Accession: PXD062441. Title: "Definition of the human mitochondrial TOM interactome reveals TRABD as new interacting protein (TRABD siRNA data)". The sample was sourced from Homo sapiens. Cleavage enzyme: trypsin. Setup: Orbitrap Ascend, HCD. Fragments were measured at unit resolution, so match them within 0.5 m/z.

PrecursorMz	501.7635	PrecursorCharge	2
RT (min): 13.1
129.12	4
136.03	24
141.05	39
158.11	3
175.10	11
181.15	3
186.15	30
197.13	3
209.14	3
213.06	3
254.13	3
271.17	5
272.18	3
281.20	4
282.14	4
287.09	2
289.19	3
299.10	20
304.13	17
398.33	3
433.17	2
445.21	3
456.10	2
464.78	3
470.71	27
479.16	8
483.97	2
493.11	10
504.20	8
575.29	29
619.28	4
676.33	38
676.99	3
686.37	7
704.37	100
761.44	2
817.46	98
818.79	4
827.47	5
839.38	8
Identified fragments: 175.10: y1 | 304.13: y2 | 433.17: y3 | 504.20: y4 | 575.29: y5 | 704.37: y6 | 817.46: y7 | 186.15: b1 | 299.10: b2 | 287.09: y2-NH3 | 686.37: y6-H2O | 281.20: b2-H2O | 271.17: a2
Top hit: (cam)-KLEAAEER [0.55]; K(cam)LEAAEER [0.30]